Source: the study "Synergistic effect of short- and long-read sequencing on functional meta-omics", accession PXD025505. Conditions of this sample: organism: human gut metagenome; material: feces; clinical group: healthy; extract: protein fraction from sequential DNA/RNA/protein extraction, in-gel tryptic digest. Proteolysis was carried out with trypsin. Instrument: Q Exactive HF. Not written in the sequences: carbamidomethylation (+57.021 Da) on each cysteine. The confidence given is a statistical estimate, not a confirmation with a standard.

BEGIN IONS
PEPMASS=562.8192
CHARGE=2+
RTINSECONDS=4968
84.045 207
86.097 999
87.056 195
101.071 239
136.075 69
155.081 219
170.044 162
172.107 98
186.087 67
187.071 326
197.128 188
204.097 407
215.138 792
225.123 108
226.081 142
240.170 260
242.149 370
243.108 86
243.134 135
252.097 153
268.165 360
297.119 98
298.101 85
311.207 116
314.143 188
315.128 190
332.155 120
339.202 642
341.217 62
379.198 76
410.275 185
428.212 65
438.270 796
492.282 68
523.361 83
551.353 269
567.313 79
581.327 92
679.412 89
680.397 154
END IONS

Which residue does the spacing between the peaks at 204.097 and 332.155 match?
The two peaks differ by 128.058; this matches glutamine (Q), residue mass 128.059.

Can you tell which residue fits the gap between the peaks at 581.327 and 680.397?
It works out to 99.070, which fits valine (V) (residue mass 99.068).

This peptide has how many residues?
11 amino acid residues.

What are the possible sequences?
ELPGIAVIQNA
Assignment confidence: secure

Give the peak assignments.
84.045 -> immonium E-H2O, 86.097 -> immonium L/I, 87.056 -> immonium N, 101.071 -> immonium Q, 186.087 -> y2-H2O, 187.071 -> y2-NH3, 204.097 -> y2, 215.138 -> a2, 225.123 -> b2-H2O, 242.149 -> int(GIA), 243.134 -> b2, 268.165 -> int(LPG), 314.143 -> y3-H2O, 315.128 -> y3-NH3, 332.155 -> y3, 339.202 -> int(PGIA), 341.217 -> int(VIQ), 379.198 -> b4-H2O, 428.212 -> y4-NH3, 438.270 -> int(PGIAV), 492.282 -> b5-H2O, 551.353 -> int(PGIAVI), 581.327 -> b6, 680.397 -> b7

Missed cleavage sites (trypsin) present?
Zero.